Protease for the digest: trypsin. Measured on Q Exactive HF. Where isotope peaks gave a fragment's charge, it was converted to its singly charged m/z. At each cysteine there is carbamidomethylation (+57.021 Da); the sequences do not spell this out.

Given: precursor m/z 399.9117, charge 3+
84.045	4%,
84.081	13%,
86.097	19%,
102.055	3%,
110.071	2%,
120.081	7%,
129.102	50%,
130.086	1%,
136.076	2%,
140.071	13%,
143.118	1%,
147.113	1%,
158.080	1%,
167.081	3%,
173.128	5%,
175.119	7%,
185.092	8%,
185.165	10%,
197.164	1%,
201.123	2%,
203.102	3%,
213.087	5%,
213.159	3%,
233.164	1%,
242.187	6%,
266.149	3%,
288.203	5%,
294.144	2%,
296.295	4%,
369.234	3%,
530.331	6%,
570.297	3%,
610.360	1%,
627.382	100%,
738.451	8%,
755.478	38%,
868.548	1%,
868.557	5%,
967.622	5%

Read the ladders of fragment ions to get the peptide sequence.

Converting the precursor at m/z 399.9117 (3+) to neutral mass gives 1196.713 Da.

y ions: C-terminus first, starting mass water plus a proton (19.018):
y1 175.119: +156.101 = R
y2 288.203: +113.084 = L/I
y4 530.331: +242.128 = a gap that could be E + L/I, or K + N
y5 627.382: +97.051 = P
y6 755.478: +128.096 = K
y7 868.557: +113.079 = L/I
y8 967.622: +99.065 = V
The last y ion falls 230.10 short of MH+, which corresponds to a gap that could be E + T, or M + V

Partial sequence: [230.10]VLKP[242.128]LR. L stands for leucine or isoleucine, which have the same mass.

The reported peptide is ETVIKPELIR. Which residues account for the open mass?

ET accounts for the 230.10 gap (calc. 230.090).
EL accounts for the 242.128 gap (calc. 242.127).
The whole peptide comes to 1196.713 Da, against 1196.713 measured.

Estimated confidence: 0.99
Peak annotations:
84.045  imm. E-H2O
84.081  imm. K-NH3
86.097  imm. L/I
102.055  a1
173.128  int. TV-CO
175.119  y1
185.165  int. VI-CO
201.123  int. TV
203.102  a2
213.087  b2-H2O
213.159  int. VI
242.187  int. IK
288.203  y2
369.234  y6-H2O++
530.331  y4
610.360  y5-NH3
627.382  y5
738.451  y6-NH3
755.478  y6
868.557  y7
967.622  y8